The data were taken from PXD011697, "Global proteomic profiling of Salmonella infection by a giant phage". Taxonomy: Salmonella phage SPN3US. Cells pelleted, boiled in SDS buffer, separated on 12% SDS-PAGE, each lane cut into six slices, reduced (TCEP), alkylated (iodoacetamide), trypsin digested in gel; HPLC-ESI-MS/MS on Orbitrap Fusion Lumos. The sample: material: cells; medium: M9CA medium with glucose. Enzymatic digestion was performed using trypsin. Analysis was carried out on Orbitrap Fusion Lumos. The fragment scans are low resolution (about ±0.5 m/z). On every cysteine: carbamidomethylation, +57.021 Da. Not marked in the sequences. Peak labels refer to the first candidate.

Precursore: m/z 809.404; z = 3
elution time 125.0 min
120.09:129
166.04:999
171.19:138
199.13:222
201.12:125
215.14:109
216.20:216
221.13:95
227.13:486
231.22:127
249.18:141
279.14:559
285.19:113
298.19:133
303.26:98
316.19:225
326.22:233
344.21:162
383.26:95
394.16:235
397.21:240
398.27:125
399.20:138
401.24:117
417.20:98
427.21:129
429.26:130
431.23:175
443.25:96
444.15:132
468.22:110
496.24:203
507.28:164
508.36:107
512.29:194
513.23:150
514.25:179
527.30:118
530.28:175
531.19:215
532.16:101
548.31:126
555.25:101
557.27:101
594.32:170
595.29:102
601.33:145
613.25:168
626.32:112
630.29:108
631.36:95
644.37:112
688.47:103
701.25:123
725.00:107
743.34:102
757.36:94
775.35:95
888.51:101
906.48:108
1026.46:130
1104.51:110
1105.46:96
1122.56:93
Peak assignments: 166.04 is y1, 279.14 is y2, 394.16 is y3, 431.23 is b4-H2O, 530.28 is b5-H2O, 594.32 is y5, 507.28 is y4, 344.21 is b3-H2O, 601.33 is b12-H2O 2+, 249.18 is b2, 120.09 is imm. F, 548.31 is b5, 906.48 is b9, 888.51 is b9-H2O, 221.13 is a2, 1122.56 is b11
Plausible peptides:
#1 FTLSVTSGISEPEVAVSQSLDLM[Oxidation]: 90%
Modifications: oxidation on M23 | Calculated mass: 2425.1934 Da | Share of listed intensity explained: 35% | Bond coverage: 9 of 22 | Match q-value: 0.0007 | Neutral mass: 2425.190 Da | Order not shown by the fragments: F1-T2, L3-V5, T6-I9, S10-E11, P12-Q18